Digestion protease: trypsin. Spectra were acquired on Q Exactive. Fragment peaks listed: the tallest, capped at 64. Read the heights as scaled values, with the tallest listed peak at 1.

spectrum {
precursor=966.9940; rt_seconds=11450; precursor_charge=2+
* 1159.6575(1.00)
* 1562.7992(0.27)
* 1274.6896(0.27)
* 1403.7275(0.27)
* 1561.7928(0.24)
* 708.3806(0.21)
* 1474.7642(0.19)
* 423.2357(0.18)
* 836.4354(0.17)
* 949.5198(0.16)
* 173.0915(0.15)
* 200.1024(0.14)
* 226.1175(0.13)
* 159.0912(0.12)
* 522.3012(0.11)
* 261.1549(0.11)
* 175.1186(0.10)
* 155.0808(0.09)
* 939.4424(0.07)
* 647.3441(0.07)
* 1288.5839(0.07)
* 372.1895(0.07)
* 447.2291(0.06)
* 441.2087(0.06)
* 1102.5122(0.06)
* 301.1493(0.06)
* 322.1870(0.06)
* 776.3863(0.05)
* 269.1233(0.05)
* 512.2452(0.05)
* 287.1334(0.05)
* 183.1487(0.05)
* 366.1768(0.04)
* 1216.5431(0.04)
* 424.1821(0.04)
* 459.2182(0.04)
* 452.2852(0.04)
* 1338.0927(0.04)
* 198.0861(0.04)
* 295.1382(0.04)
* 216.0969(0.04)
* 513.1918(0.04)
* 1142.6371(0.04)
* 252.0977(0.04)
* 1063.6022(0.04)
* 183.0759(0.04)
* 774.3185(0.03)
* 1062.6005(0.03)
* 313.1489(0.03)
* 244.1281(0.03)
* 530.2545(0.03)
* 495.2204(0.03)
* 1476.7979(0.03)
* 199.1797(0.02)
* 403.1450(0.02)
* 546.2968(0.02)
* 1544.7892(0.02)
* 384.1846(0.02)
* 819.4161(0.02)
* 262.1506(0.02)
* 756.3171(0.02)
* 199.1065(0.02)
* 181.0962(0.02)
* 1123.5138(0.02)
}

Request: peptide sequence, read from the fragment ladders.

The neutral mass is 1931.973 Da for the 2+ precursor at m/z 966.9940.

y series | from C-terminus | start H2O + H+ (19.018):
y1 175.1186: +156.1008 = R
y2 322.1870: +147.0684 = F
y3 423.2357: +101.0487 = T
y4 522.3012: +99.0655 = V
y5 708.3806: +186.0794 = W
y6 836.4354: +128.0548 = Q
y7 949.5198: +113.0844 = L/I
y8 1062.6005: +113.0807 = L/I
y9 1159.6575: +97.0570 = P
y10 1274.6896: +115.0321 = D
y11 1403.7275: +129.0379 = E
y12 1474.7642: +71.0367 = A
y13 1561.7928: +87.0286 = S
The gap from the last y ion to the whole peptide (MH+) is 371.19, which corresponds to a gap (residues unknown)

b ladder as read from the N-terminus, with a proton (1.007) as the base:
b2 173.0915: +172.0842 = a gap consistent with A + T
b3 244.1281: +71.0366 = A
b4 372.1895: +128.0614 = Q
b5 459.2182: +87.0287 = S
b6 530.2545: +71.0363 = A
b8 774.3185: +244.0640 = a gap consistent with D + E

That gives <gap 172.0842>AQSAEDPLLQWVTFR; these steps do not settle the rest. L stands for leucine or isoleucine, which have the same mass.

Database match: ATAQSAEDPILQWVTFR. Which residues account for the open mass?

AT weighs 172.085, for the gap of 172.0842.
Its calculated mass is 1931.974 Da, and the precursor gives 1931.973.

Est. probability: 99%
Fragment ions:
155.0808 b2-H2O
159.0912 immonium W
173.0915 b2
175.1186 y1
198.0861 internal QS-H2O
200.1024 internal AQ
216.0969 internal QS
226.1175 b3-H2O
244.1281 b3
269.1233 internal AQS-H2O
287.1334 internal AQS
301.1493 internal TAQ
322.1870 y2
372.1895 b4
403.1450 internal SAED
423.2357 y3
441.2087 b5-H2O
452.2852 internal PILQ
459.2182 b5
512.2452 b6-H2O
522.3012 y4
530.2545 b6
708.3806 y5
756.3171 b8-H2O
774.3185 b8
819.4161 y6-NH3
836.4354 y6
949.5198 y7
1062.6005 y8
1063.6022 y8 isotope
1142.6371 y9-NH3
1159.6575 y9
1274.6896 y10
1403.7275 y11
1474.7642 y12
1561.7928 y13
1562.7992 y13 isotope